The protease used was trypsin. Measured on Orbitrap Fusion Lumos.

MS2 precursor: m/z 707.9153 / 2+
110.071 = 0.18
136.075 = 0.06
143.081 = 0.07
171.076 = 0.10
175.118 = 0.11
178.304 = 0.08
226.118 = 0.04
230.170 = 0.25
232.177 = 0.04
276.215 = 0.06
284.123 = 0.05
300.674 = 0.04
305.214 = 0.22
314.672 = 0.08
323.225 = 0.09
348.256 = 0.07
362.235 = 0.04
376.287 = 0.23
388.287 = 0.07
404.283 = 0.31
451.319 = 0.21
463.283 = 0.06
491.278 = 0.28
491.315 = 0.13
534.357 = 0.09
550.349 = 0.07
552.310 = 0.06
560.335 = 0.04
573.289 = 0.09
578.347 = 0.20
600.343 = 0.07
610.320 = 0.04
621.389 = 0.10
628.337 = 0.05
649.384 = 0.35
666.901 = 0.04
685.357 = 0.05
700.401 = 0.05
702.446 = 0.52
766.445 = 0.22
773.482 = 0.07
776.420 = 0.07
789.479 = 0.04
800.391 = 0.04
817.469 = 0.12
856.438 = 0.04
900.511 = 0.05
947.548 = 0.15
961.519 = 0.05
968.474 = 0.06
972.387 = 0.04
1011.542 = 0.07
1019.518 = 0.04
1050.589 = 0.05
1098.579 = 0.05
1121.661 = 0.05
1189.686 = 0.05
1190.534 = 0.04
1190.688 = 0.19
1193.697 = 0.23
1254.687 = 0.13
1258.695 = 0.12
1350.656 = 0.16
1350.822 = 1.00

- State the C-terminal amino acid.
  K, lysine.

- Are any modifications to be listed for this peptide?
  Modified: yes (a TMTpro tag on the N-terminus, oxidation on M7 and a TMTpro tag on K8).

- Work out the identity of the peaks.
  - 702.446: y4-64
- 649.384: b4
- 404.283: b1
- 376.287: a1
- 766.445: y4
- 305.214: cleaved tag
- 451.319: y1
- 578.347: b3
- 947.548: y7-64
- 491.315: b2
- 817.469: b6
- 621.389: a4
- 534.357: y2-64
- 773.482: y5-64
- 1011.542: y7
- 550.349: a3
- 900.511: b7-64
- 560.335: b3-18
- 789.479: a6

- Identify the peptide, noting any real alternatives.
  (tmtpro)-VSSAPAM(ox)K(tmtpro)
Certainty: 0.99
Close rivals: -

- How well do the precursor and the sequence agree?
  With a calculated m/z of 707.9146, the error comes to +1.0 ppm.

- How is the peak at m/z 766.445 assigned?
  The peak at m/z 766.445 is the ion y4, which here means the last 4 residues (PAMK), charge 1+.

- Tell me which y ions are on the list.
  y1, y4 and y7.

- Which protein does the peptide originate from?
  Synaptopodin-2 (Synpo2, Q91YE8), residues 989 to 996.